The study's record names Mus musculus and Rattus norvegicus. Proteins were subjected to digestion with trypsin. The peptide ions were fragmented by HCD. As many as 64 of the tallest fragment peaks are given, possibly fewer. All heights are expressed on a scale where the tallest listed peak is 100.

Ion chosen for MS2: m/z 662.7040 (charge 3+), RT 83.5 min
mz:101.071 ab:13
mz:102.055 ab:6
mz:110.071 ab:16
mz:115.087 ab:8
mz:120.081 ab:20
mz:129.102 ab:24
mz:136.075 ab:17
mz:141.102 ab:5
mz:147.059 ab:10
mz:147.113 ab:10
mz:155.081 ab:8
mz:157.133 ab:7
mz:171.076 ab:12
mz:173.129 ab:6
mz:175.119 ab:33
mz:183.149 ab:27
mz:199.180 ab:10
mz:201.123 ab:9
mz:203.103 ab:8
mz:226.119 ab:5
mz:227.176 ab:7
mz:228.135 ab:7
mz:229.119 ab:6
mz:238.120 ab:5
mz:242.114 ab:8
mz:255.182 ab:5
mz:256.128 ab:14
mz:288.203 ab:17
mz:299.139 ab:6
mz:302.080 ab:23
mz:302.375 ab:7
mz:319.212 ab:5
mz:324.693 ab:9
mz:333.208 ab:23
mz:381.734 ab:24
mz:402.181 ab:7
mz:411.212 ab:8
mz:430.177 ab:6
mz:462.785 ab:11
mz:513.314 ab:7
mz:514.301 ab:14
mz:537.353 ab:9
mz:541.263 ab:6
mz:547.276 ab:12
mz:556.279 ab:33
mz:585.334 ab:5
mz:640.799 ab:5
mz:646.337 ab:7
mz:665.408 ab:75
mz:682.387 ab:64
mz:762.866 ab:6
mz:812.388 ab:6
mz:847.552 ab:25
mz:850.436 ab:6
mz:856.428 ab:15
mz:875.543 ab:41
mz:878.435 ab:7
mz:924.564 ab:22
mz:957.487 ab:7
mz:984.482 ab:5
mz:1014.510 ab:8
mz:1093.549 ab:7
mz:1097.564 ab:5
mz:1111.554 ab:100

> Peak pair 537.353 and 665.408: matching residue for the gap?
The observed gap, 128.055, agrees with the residue mass of glutamine (Q), 128.059.

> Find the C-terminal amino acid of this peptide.
Arginine (R).

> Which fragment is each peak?
1111.554 y10, 665.408 b6, 682.387 y6, 875.543 b8, 556.279 y10(2+), 175.119 y1, 847.552 a8, 381.734 b7(2+), 333.208 b6(2+), 288.203 y2, 856.428 y7, 514.301 y4, 256.128 internal PGT, 101.071 imm(Q), 547.276 y10-H2O(2+), 537.353 b5, 324.693 b6-NH3(2+), 1014.510 y9, 155.081 internal GP, 957.487 y8, 1093.549 y10-H2O, 430.177 internal PGTC(+71.04), 102.055 imm(E), 850.436 y16-NH3(2+), 226.119 internal QP, 585.334 y5, 238.120 internal PGT-H2O

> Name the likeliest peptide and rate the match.
LRGPLQPLPGTC(+71.04)PAPEIR
Reliability: fairly confident, 90%

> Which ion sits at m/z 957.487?
The ion y8 gives the peak at m/z 957.487; it corresponds to the last 8 residues (TCPAPEIR), charge 1+.

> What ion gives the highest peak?
m/z: 1111.554 | Ion: y10 | Description: the last 10 residues (PGTCPAPEIR), charge 1+